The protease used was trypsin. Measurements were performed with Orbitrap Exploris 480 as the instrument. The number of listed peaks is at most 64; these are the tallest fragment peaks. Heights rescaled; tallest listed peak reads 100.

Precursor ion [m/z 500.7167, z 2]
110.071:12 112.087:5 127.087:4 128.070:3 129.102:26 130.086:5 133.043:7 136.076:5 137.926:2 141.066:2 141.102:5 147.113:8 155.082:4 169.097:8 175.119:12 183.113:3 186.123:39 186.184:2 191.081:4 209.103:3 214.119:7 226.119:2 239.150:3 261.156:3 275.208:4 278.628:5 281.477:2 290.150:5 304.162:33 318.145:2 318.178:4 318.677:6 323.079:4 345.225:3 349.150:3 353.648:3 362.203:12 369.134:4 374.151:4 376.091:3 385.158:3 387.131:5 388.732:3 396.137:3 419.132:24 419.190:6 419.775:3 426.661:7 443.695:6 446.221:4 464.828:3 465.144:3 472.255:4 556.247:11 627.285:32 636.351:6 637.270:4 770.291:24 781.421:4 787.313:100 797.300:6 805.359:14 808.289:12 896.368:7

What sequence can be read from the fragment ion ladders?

The neutral mass of the precursor (m/z 500.7167, 2+) is 999.419 Da.

y ladder, read from the C-terminal end, beginning with water plus a proton (19.018):
y1 175.119: +156.101 = R
y2 304.162: +129.043 = E
y3 419.190: +115.028 = D
y4 556.247: +137.057 = H
y5 627.285: +71.038 = A
y6 787.313: +160.028 = C(+57.02)
Last y ion to MH+: 213.11 = a gap consistent with G + R, or N + V

b-ion series, N-terminus onward, starting at 1.007 (a proton):
b2 214.119: +213.112 = a gap consistent with G + R, or N + V
b3 374.151: +160.032 = C(+57.02)

Combined: {213.112}C(cam)AHDER. These steps give only the mass of each gap.

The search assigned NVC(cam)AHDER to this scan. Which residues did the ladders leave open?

213.112 Da is NV, whose residues add up to 213.111.
Total: 999.419 Da calculated, 999.419 Da from the precursor.

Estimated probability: 99%
Identified fragments: 110.071 is imm. H, 112.087 is imm. R-NH3, 133.043 is imm. C(cam), 175.119 is y1, 186.123 is a2, 209.103 is int(AH), 214.119 is b2, 278.628 is y4++, 304.162 is y2, 369.134 is int(C(cam)AH), 374.151 is b3, 385.158 is y6-H2O++, 419.190 is y3, 443.695 is y7++, 556.247 is y4, 627.285 is y5, 770.291 is y6-NH3, 787.313 is y6